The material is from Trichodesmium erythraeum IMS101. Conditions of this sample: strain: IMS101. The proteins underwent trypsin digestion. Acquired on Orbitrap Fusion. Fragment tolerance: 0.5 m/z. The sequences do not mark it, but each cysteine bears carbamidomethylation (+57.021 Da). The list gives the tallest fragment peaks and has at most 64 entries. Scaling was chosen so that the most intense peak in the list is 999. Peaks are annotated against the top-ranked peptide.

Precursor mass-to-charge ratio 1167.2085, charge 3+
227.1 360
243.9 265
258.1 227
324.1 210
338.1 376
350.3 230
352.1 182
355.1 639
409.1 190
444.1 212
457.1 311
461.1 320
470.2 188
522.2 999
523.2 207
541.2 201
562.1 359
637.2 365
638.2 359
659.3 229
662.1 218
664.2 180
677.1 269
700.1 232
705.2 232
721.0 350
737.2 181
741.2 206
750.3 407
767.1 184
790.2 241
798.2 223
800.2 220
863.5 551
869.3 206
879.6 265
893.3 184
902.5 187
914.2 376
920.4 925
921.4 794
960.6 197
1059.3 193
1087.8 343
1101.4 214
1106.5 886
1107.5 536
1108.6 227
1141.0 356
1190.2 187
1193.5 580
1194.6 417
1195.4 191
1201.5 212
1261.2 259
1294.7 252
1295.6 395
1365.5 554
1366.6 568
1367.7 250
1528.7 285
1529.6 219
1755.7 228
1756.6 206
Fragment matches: 338.1: y2 +YR, 409.1: y3 +A, 522.2: y4 +L, 637.2: y5 +D, 750.3: y6 +L, 863.5: y7 +L, 920.4: y8 +G, 1106.5: y9 +W, 1193.5: y10 +S, 1294.7: y11 +T, 1365.5: y12 +A, 1528.7: y13 +Y, 721.0: b6, 902.5: y8-H2O, 800.2: b7-H2O, 1366.6: b24-H2O(2+), 790.2: a7, 461.1: y8(2+) or b4-NH3, 869.3: y15-NH3(2+) or y15-H2O(2+), 1059.3: b18-H2O(2+) or b18-NH3(2+), 523.2: y4 iso1, 1107.5: y9 iso1, 1194.6: y10 iso1, 1529.6: y13 iso1
Match: FSDQENPQEWGEAINPEYATSWGLLDLAYR, 0.99
Formula: C158H223N39O52
Precursor mass error: +0.9 ppm
Matched intensity: 48%
Cleavages seen: 13 of 29
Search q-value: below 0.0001
Protein match: Photosystem II assembly protein Ycf48 (ycf48, Q10YT1)
Protein positions: 239-268
Taxon: Trichodesmium erythraeum
Stretches of unproven order: F1-N6, P7-E17, Y29-R30